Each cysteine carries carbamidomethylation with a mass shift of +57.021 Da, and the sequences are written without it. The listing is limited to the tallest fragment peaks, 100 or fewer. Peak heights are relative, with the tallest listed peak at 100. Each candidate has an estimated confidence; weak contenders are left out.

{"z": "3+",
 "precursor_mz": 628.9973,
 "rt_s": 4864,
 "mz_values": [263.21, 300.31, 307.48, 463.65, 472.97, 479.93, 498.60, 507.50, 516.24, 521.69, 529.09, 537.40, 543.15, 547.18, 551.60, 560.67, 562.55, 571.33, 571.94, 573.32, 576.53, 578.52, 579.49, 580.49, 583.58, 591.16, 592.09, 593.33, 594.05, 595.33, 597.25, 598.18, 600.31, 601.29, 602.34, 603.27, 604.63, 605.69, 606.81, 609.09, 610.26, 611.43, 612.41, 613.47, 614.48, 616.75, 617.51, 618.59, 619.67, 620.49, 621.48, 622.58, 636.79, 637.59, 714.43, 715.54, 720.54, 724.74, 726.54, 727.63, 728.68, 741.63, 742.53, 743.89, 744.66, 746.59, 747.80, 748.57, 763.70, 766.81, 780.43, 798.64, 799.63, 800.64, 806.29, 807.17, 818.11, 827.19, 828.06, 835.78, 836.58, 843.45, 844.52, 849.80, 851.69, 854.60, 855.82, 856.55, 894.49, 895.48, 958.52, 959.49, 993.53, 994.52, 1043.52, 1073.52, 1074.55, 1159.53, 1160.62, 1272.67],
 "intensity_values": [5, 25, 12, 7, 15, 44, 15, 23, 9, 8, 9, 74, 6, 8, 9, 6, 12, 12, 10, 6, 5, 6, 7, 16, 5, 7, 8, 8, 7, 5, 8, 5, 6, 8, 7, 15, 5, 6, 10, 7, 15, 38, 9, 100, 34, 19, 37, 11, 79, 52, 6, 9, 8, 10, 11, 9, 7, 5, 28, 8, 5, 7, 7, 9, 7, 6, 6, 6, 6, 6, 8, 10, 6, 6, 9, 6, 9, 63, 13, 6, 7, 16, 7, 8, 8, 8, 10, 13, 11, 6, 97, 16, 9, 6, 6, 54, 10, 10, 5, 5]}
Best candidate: HVSNLYETSQIPIEVR - secure, 99%
PTMs: none; Formula: C83H133N23O27; Calculated monoisotopic mass: 1883.9741 Da; Precursor mass error: -2.1 ppm; Backbone bonds with an ion: 7 of 15; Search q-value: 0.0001; Neutral mass: 1883.970 Da; Order taken from the database: H1-N4, L5-Y6, P12-R16
Fragment ions:
613.47 → y5
307.48 → y5++
726.54 → y6
854.60 → y7
724.74 → y12++
714.43 → b6
843.45 → b7
472.97 → b8++
1159.53 → b10
580.49 → b10++
1272.67 → b11
636.79 → b11++
836.58 → y7-H2O
507.50 → b9-H2O++
516.24 → y4 or b9++
614.48 → y5 M+1
727.63 → y6 M+1
844.52 → b7 M+1
1160.62 → b10 M+1

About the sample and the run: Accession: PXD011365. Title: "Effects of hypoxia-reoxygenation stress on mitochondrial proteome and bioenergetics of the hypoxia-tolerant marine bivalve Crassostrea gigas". Species of origin: Magallana gigas. Peptides were generated by digestion with trypsin. Peptide fragmentation: CID. Expect fragment mass errors of up to 0.5 m/z.